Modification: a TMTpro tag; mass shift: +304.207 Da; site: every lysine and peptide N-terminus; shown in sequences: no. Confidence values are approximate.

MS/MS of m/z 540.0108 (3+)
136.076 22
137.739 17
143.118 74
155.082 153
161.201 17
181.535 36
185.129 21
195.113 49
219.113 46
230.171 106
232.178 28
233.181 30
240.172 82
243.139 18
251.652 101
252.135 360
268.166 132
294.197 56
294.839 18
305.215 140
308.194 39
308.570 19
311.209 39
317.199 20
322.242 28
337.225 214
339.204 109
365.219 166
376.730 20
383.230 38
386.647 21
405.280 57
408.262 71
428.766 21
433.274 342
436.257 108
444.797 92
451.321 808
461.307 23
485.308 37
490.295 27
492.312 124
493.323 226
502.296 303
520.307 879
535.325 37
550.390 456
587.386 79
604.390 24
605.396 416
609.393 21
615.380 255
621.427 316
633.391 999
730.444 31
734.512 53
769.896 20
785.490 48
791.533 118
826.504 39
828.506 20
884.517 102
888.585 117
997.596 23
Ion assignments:
ion	m/z
y1 +K	451.321
y2 +V	550.390
y3 +A	621.427
y4 +L	734.512
y5 +G	791.533
y6 +P	888.585
y6++	444.797
y7++ +P	493.323
b1 +Q	433.274
b2 +S	520.307
b3 +L	633.391
b4 +P	730.444
b6 +PG	884.517
b7 +L	997.596
b2-H2O	502.296
b3-H2O	615.380
a1	405.280
a2	492.312
a3	605.396
PG internal	155.082
LA internal	185.129
PP internal	195.113
PPG internal	252.135
PGL internal	268.166
PGLA internal	339.204
LPPG internal	365.219
PPGLA internal	436.257
PPGLAV internal	535.325
cleaved tag	305.215
ID: QSLPPGLAVK
How sure: high
Theoretical neutral mass: 1617.0111 Da
Precursor error: -0.3 ppm
Explained intensity: 82%
Backbone bonds with an ion: 9 of 9
Protein: Large ribosomal subunit protein eL38 (Rpl38, Q9JJI8)
Protein positions: 58-67
Residues the ladder does not order: none

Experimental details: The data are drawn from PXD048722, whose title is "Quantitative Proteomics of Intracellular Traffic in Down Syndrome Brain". The origin of the sample is Mus musculus. Conditions of this sample: strain: Ts65Dn x B6C3F1 offspring; material: cerebral cortex synaptic fraction; extract: Triton-insoluble synaptic fraction. The proteins had been digested by trypsin. Measurements were performed with Orbitrap Fusion as the instrument.